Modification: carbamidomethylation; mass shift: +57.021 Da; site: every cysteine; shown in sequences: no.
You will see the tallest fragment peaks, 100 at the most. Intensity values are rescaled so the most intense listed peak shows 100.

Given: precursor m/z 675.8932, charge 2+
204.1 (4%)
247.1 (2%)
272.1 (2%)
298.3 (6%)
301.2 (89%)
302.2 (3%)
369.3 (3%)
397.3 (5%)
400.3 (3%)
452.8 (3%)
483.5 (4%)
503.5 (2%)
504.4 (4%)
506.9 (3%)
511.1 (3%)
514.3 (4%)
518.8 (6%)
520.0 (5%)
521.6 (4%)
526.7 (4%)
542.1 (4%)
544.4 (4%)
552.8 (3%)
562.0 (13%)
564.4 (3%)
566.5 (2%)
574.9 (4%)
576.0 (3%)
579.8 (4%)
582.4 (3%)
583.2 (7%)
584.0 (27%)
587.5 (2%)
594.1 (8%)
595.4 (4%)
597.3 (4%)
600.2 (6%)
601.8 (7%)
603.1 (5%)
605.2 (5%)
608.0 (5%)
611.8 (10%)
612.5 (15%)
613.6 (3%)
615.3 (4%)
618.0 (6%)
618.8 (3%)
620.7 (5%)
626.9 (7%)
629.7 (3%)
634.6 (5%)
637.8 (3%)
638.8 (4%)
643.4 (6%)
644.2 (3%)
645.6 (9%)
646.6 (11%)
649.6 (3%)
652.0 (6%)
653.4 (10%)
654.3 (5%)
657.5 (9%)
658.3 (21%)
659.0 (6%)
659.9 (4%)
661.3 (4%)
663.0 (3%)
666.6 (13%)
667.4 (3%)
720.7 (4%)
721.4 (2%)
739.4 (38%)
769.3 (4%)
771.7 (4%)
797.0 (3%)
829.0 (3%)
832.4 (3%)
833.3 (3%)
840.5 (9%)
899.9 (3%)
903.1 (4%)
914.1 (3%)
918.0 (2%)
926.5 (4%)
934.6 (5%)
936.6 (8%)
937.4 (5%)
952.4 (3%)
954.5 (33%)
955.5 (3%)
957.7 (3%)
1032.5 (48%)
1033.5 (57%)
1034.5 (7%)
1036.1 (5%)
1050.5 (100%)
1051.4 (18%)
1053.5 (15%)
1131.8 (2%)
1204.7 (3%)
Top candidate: AILVNTPQNVPGK
Confidence in the match: 0.99
Mods: none; Molecular formula: C60H103N17O18; Protein match: Kynurenine aminotransferase, putative (Tb10.389.1810, Q389E5); Organism: Trypanosoma brucei; Observed mass: 1349.772 Da
Peaks accounted for:
- 204.1: y2
- 298.3: b3
- 301.2: y3
- 369.3: a4
- 397.3: b4
- 400.3: y4
- 514.3: y5
- 584.0: y11(2+)
- 595.4: b6-NH3
- 612.5: b6
- 613.6: b6 isotope
- 666.6: precursor-H2O(2+)
- 739.4: y7
- 840.5: y8
- 936.6: y9-H2O
- 954.5: y9
- 955.5: y9 isotope
- 1033.5: b10-NH3
- 1034.5: b10-NH3 isotope
- 1050.5: b10
- 1051.4: b10 isotope
- 1053.5: y10
- 1204.7: b12

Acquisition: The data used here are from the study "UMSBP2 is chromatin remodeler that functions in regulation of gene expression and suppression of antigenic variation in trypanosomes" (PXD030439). Sample species: Trypanosoma brucei. Experimental condition: material: cell lysate; treatment: affinity pull-down with TbUMSBP2 bait; extract: high-salt eluate, SDS-PAGE gel band, tryptic digest. Proteolysis was carried out with trypsin. Which instrument and fragmentation? LTQ Orbitrap and CID. Low-resolution MS/MS; allow 0.5 m/z on fragment masses.